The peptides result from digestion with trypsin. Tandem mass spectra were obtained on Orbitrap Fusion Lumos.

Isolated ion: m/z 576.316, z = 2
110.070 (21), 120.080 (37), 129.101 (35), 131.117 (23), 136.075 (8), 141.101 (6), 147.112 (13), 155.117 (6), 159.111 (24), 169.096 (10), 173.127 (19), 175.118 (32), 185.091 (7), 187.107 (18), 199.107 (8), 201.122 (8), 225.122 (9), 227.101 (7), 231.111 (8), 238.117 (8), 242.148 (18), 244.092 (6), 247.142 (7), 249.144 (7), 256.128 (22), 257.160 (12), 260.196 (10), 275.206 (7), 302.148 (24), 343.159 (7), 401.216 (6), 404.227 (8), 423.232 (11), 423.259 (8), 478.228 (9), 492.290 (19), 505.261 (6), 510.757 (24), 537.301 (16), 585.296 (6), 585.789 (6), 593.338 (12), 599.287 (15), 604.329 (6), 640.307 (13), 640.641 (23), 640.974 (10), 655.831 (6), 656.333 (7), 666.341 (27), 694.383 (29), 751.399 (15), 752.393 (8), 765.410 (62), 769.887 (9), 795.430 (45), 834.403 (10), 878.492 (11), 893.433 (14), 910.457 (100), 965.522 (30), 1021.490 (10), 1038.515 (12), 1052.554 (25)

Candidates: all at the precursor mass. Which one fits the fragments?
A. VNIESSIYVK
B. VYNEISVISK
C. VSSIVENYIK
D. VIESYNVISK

(C)
How many b and y ions match? 2 for A, 2 for B, 10 for C and 2 for D.

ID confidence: high
What each peak is: 147.112 (y(1)) | 260.196 (y(2)) | 423.259 (y(3)) | 537.301 (y(4)) | 666.341 (y(5)) | 765.410 (y(6)) | 878.492 (y(7)) | 965.522 (y(8)) | 1052.554 (y(9)) | 187.107 (b(2)) | 129.101 (y(1)-18) | 169.096 (b(2)-18) | 256.128 (b(3)-18) | 159.111 (a(2)) | 343.159 (VEN internal) | 136.075 (imm Y)